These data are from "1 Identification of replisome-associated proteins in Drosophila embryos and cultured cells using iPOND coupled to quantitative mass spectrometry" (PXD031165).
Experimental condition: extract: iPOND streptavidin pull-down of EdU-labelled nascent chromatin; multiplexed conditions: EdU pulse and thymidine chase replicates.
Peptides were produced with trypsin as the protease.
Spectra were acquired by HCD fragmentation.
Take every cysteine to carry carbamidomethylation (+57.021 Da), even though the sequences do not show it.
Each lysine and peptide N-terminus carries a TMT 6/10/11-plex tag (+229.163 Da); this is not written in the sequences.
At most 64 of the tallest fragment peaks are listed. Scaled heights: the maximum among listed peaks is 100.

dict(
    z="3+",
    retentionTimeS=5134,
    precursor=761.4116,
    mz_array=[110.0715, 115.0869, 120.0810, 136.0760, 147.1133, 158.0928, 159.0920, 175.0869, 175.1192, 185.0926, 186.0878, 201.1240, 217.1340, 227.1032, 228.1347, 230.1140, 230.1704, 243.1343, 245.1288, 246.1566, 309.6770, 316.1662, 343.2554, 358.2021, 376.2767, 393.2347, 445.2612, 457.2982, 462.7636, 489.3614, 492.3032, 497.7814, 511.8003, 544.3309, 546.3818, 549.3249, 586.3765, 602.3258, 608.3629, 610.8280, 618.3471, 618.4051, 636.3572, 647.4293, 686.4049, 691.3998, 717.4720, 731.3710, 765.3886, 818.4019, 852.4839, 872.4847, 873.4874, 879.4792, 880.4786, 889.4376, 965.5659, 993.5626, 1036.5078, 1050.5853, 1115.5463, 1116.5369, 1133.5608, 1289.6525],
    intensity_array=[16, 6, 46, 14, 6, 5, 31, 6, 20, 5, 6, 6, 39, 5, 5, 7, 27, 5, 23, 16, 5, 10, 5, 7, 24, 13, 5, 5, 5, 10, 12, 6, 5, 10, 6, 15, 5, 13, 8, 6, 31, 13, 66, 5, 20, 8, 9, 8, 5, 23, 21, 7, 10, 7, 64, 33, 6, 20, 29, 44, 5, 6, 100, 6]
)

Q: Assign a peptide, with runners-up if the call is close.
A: YVGSPFLGVPFASENLEAR
Conf.: very likely

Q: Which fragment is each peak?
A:
imm(F) 120.0810
imm(Y) 136.0760
y1-NH3+ 158.0928
y1+ 175.1192
internal-SP 185.0926
internal-PF-CO 217.1340
internal-NL 228.1347
tag ion 230.1704
internal-LE 243.1343
internal-PF 245.1288
y2+ 246.1566
internal-PFA 316.1662
b1+ 393.2347
b2+ 492.3032
b3+ 549.3249
y5+ 602.3258
a4+ 608.3629
b4-H2O+ 618.3471
b4+ 636.3572
y6+ 731.3710
y7+ 818.4019
a6+ 852.4839
b6+ 880.4786
y8+ 889.4376
a7+ 965.5659
b7+ 993.5626
y9+ 1036.5078
b8+ 1050.5853
y10-H2O+ 1115.5463
y10-NH3+ 1116.5369
y10+ 1133.5608
y12+ 1289.6525

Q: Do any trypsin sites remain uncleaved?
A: There are none.

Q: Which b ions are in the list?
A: b1, b2, b3, b4, b6, b7 and b8.

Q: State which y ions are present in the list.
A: y1, y2, y5, y6, y7, y8, y9, y10 and y12.

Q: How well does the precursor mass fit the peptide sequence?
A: Error +8.1 ppm vs. calculated m/z 761.4055.